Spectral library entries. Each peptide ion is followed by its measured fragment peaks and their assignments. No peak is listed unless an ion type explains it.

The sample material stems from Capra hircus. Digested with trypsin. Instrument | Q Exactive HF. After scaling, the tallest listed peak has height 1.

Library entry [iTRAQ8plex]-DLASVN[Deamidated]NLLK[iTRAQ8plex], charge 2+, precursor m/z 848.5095
-----
420.236 [1.00] b(1)
451.315 [0.46] y(1)
604.358 [0.41] b(3)
691.388 [0.30] b(4)
533.320 [0.28] b(2)
305.209 [0.23] whole tag
1019.519 [0.23] b(7)
905.492 [0.20] b(6)
673.378 [0.19] b(4)-H2O
505.325 [0.16] a(2)
791.525 [0.14] y(4)
906.552 [0.13] y(5)
772.441 [0.12] b(5)-H2O
790.449 [0.12] b(5)
-----
Reliability: very high, 99%

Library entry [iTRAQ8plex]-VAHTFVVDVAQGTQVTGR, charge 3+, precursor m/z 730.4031
-----
348.209 [1.00] b(4)-H2O^2+
357.215 [0.88] b(4)^2+
110.071 [0.80] imm(H)
475.316 [0.60] b(2)
306.690 [0.50] b(3)^2+
430.748 [0.43] b(5)^2+
421.743 [0.37] b(5)-H2O^2+
404.278 [0.34] b(1)
587.330 [0.30] b(8)^2+
718.385 [0.29] y(7)
480.285 [0.26] b(6)^2+
917.476 [0.24] y(9)
1131.567 [0.18] y(11)
1016.558 [0.16] y(10)
846.443 [0.16] y(8)
101.071 [0.16] imm(Q)
175.119 [0.15] y(1)
305.209 [0.12] whole tag
612.375 [0.12] b(3)
578.327 [0.11] b(8)-H2O^2+
829.422 [0.10] y(8)-NH3
158.092 [0.10] y(1)-NH3
1230.639 [0.10] y(12)
232.141 [0.09] y(2)
333.190 [0.08] y(3)
249.125 [0.08] internal TF
713.414 [0.08] b(4)
287.136 [0.07] internal QGT
221.129 [0.07] internal TF-CO
432.257 [0.07] y(4)
661.360 [0.06] y(6)
1173.655 [0.06] b(8)
828.436 [0.06] y(8)-H2O
-----
Reliability: very high, 99%

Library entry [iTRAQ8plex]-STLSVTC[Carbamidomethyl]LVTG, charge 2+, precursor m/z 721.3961
-----
693.403 [1.00] b(4)
675.394 [0.91] b(4)-H2O
875.507 [0.54] b(6)-H2O
133.043 [0.54] imm(C(cam))
606.372 [0.54] b(3)
792.476 [0.53] b(5)
177.087 [0.47] y(2)
893.521 [0.33] b(6)
1053.552 [0.31] b(7)
774.461 [0.31] b(5)-H2O
493.287 [0.29] b(2)
1025.559 [0.25] a(7)
392.239 [0.22] b(1)
201.124 [0.22] internal LS
475.279 [0.12] b(2)-H2O
1035.545 [0.12] b(7)-H2O
588.361 [0.12] b(3)-H2O
246.128 [0.11] internal C[Carbamidomethyl]L-CO
764.474 [0.11] a(5)
159.077 [0.10] y(2)-H2O
305.209 [0.10] whole tag
173.128 [0.09] internal LS-CO
578.375 [0.08] a(3)
274.121 [0.08] internal C[Carbamidomethyl]L
183.113 [0.07] internal LS-H2O
1166.634 [0.06] b(8)
665.411 [0.06] a(4)
-----
Reliability: very high, 99%